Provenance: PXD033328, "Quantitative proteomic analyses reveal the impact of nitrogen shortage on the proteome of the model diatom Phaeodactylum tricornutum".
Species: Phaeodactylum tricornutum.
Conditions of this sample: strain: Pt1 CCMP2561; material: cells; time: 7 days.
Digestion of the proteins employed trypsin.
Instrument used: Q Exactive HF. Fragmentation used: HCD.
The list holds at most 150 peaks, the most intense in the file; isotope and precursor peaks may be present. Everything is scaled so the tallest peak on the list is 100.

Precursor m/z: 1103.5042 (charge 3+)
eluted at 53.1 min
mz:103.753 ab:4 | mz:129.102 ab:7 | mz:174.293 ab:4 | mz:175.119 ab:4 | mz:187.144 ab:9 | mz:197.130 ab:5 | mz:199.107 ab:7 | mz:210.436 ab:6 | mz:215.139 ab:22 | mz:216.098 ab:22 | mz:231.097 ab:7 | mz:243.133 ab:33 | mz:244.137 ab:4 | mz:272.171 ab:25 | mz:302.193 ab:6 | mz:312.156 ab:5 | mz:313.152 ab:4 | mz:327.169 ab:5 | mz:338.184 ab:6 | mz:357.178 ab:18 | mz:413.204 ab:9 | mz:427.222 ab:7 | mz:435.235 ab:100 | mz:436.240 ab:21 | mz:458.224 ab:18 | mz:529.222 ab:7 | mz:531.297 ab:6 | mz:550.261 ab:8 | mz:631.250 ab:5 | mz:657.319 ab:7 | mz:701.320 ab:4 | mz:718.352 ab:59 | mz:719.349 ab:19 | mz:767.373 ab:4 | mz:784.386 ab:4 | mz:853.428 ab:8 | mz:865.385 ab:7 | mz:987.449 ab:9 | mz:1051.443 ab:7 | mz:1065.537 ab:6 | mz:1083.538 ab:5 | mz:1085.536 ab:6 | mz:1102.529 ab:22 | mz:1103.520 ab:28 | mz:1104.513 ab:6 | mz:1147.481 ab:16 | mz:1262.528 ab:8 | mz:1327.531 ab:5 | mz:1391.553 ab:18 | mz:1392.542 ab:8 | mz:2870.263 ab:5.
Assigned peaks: 272.171: y_2+ +RP; 435.235: y_3+ +Y; 550.261: y_4+ +D; 718.352: y_6+ +PA; 865.385: y_7+ +M[+15.9949]; 1051.443: y_9+ +GE; 243.133: b_2+ +IE; 357.178: b_3+ +N; 458.224: b_4+ +T; 784.386: b_8+; 701.320: y_6-NH3+; 987.449: y_9-CH4SO+; 1147.481: y_10-CH4SO+; 1391.553: y_12-CH4SO+; 215.139: a_2+; 197.130: int PV; 199.107: int TP; 216.098: int NT; 231.097: int TE; 313.152: int NTP; 327.169: int PTGA; 427.222: int PVTE; 529.222: int PTGASD; 244.137: b_2+ 13C; 436.240: y_3+ 13C; 719.349: y_6+ 13C
Call: IENTPTGASDKPVTEVTIEDC[+57.0215]GEM[+15.9949]PADYRP 90%
Modified residues: carbamidomethylation on C21 and oxidation on M24
Chemical formula: C138H218N36O54S2
Monoisotopic mass: 3307.4861 Da
Mass error: +1.4 ppm
Bonds covered: 10 of 29
Organism: Phaeodactylum tricornutum